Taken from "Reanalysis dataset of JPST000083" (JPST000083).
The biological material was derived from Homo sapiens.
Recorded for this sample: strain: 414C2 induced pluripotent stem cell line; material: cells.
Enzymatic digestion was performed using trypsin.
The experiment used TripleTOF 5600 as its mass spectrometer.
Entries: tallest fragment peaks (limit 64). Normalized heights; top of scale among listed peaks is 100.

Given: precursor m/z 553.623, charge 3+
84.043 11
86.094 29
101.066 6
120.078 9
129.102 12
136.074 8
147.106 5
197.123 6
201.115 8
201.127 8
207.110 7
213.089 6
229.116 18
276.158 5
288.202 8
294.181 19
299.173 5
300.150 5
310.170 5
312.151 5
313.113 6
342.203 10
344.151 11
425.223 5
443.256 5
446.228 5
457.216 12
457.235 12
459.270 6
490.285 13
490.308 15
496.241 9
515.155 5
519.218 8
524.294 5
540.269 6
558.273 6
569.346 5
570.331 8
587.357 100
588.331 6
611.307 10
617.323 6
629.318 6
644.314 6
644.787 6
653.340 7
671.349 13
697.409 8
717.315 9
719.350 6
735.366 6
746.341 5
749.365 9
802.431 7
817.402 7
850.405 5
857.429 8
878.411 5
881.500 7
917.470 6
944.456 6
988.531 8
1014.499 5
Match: LDLDLTADSQPPVFK
Reliability: high
Modifications: none
Chemical formula: C75H119N17O25
Share of listed intensity explained: 48%
Bond coverage: 10 of 14
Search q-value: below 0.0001
Protein: Transcription intermediary factor 1-beta (TRIM28, Q13263)
Taxon: Homo sapiens
Neutral mass: 1657.847 Da
Annotated peaks:
84.043 11 n/a
86.094 29 immonium L/I
101.066 6 n/a
120.078 9 immonium F
129.102 12 y1-H2O
136.074 8 n/a
147.106 5 n/a
197.123 6 n/a
201.115 8 n/a
201.127 8 a2
207.110 7 n/a
213.089 6 n/a
229.116 18 b2
276.158 5 n/a
288.202 8 n/a
294.181 19 y2
299.173 5 n/a
300.150 5 n/a
310.170 5 n/a
312.151 5 n/a
313.113 6 n/a
342.203 10 b3
344.151 11 n/a
425.223 5 n/a
443.256 5 n/a
446.228 5 n/a
457.216 12 n/a
457.235 12 b4
459.270 6 n/a
490.285 13 n/a
490.308 15 y4
496.241 9 n/a
515.155 5 n/a
519.218 8 n/a
524.294 5 n/a
540.269 6 n/a
558.273 6 n/a
569.346 5 n/a
570.331 8 y5-NH3
587.357 100 y5
588.331 6 n/a
611.307 10 n/a
617.323 6 n/a
629.318 6 n/a
644.314 6 n/a
644.787 6 n/a
653.340 7 b6-H2O
671.349 13 b6
697.409 8 n/a
717.315 9 n/a
719.350 6 n/a
735.366 6 n/a
746.341 5 n/a
749.365 9 n/a
802.431 7 y7
817.402 7 n/a
850.405 5 n/a
857.429 8 b8
878.411 5 n/a
881.500 7 n/a
917.470 6 y8
944.456 6 b9
988.531 8 n/a
1014.499 5 n/a